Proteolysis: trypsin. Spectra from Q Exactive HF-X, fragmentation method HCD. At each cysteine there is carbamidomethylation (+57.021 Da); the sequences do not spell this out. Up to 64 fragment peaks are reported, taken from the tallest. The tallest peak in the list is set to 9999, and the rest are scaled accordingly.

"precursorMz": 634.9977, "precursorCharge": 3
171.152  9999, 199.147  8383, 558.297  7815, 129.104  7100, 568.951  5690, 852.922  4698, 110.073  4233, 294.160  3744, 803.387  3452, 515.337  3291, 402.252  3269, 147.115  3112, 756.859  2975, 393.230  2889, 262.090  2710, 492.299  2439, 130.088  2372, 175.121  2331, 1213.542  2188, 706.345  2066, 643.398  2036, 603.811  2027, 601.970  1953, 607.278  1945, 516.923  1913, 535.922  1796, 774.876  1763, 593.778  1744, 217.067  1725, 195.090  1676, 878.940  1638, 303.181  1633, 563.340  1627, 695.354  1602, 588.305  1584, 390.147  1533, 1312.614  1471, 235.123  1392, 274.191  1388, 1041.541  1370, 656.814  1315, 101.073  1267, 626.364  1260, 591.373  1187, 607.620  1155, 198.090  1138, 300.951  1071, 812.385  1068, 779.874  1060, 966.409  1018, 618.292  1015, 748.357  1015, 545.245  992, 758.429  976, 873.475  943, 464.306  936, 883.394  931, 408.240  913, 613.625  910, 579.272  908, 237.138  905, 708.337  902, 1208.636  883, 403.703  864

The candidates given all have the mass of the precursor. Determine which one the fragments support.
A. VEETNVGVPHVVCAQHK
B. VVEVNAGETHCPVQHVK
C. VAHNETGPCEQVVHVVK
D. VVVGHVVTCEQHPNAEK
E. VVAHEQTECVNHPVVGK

VVVGHVVTCEQHPNAEK, labeled D.

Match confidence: near certain, 99%
Labelled peaks:
m/z 147.115: y1
m/z 558.297: y5
m/z 695.354: y6
m/z 1213.542: y10
m/z 607.278: y10^2
m/z 1312.614: y11
m/z 656.814: y11^2
m/z 706.345: y12^2
m/z 774.876: y13^2
m/z 803.387: y14^2
m/z 852.922: y15^2
m/z 568.951: y15^3
m/z 601.970: y16^3
m/z 199.147: b2
m/z 492.299: b5
m/z 591.373: b6
m/z 1208.636: b11
m/z 878.940: b16^2
m/z 129.104: y1-H2O
m/z 130.088: y1-NH3
m/z 403.703: y7-NH3^2
m/z 171.152: a2
m/z 464.306: a5
m/z 195.090: internal-GH
m/z 235.123: internal-HP
m/z 237.138: internal-HV
m/z 294.160: internal-VGH
m/z 393.230: internal-VVGH
m/z 101.073: Q immonium
m/z 110.073: H immonium
Probable co-eluting peptide: M[Oxidation]NQPHEEM[Oxidation]NDQLQVR, charge 3, m/z 634.29; its peaks: y1 175.121, b2 262.090, y2 274.191, b3 390.147, y3 402.252, y4 515.337, y5 643.398, y6 758.429